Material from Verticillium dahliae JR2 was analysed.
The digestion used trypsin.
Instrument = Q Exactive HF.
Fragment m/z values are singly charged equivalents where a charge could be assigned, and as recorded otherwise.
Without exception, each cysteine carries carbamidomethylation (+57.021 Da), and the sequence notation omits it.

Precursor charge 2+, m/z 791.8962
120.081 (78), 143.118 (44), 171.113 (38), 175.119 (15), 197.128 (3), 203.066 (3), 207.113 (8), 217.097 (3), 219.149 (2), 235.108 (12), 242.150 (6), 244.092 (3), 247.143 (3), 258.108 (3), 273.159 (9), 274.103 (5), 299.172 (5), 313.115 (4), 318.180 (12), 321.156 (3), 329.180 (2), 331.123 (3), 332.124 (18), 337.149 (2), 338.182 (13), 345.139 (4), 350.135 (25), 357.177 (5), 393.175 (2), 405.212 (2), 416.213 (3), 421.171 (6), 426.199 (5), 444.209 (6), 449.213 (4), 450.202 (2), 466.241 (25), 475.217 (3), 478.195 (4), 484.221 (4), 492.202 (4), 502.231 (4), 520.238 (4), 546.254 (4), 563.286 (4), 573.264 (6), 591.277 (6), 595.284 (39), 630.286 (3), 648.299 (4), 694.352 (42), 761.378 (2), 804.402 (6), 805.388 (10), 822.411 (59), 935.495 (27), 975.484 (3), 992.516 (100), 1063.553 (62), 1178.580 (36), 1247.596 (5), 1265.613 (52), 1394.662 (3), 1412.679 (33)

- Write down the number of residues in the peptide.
  14 amino acid residues.

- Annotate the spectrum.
  imm(F) 120.081 | a2 143.118 | b2 171.113 | y1 175.119 | SD internal 203.066 | FS-CO internal 207.113 | FS-H2O internal 217.097 | VF-CO internal 219.149 | FS internal 235.108 | LQ internal 242.150 | DAG internal 244.092 | VF internal 247.143 | EQ internal 258.108 | SDA internal 274.103 | GLQ internal 299.172 | b3 318.180 | y2-NH3 321.156 | SDAG internal 331.123 | FSD-H2O internal 332.124 | y2 338.182 | FSD internal 350.135 | QVE internal 357.177 | b4 405.212 | EQY internal 421.171 | y3-NH3 449.213 | y3 466.241 | b5-H2O 502.231 | b5 520.238 | a6 563.286 | b6-H2O 573.264 | b6 591.277 | y4 595.284 | b7-H2O 630.286 | b7 648.299 | y5 694.352 | b8 761.378 | y6-H2O 804.402 | y6-NH3 805.388 | y6 822.411 | y7 935.495 | y8-NH3 975.484 | y8 992.516 | y9 1063.553 | y10 1178.580 | y11-H2O 1247.596 | y11 1265.613 | y12-H2O 1394.662 | y12 1412.679

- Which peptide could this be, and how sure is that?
  AVFSDAGLQVEQYR
Probability correct: 99%

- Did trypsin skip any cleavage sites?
  No, none.

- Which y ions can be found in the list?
  y1, y2, y3, y4, y5, y6, y7, y8, y9, y10, y11 and y12.